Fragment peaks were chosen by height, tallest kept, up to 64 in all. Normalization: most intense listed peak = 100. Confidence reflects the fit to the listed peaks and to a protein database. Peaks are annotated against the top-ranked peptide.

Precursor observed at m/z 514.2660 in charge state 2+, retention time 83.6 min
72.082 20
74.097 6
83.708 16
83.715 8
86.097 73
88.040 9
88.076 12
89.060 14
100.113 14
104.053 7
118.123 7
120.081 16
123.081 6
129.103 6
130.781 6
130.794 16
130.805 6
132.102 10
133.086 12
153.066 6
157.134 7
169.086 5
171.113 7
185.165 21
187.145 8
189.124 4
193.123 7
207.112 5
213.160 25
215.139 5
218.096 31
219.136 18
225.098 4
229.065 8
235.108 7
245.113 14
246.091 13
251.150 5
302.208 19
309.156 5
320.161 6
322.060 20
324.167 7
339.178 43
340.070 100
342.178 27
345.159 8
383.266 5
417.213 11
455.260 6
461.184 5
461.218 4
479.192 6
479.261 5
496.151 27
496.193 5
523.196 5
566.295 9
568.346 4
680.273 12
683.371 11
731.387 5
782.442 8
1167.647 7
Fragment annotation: 342.178 [y3 +HSV], 455.260 [y4 +I], 568.346 [y5 +I], 683.371 [y6 +D], 782.442 [y7 +V], 246.091 [b2 +NM], 345.159 [b3 +V], 324.167 [y3-18], 229.065 [b2-17], 218.096 [a2], 479.261 [internal DIIH], 72.082 [imm(V)], 86.097 [imm(L/I)], 88.040 [imm(D)], 104.053 [imm(M)]
Best candidate: NMVDIIHSV, probability 0.99
PTMs: none; Calculated mass: 1026.5168 Da; Intensity explained: 28%; Backbone bonds with an ion: 5 of 8; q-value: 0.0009; Observed mass: 1026.517 Da; Order not shown by the fragments: N1-M2, H7-V9

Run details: The sample was sourced from Homo sapiens. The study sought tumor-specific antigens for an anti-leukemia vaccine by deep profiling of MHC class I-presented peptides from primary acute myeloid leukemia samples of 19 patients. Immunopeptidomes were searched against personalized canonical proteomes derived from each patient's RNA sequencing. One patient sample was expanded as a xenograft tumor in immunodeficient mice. The sample: material: leukemic blasts; clinical group: acute myeloid leukemia; extract: MHC class I peptides. The peptides were not produced by a protease digestion step. Note that the instrument was Q Exactive HF.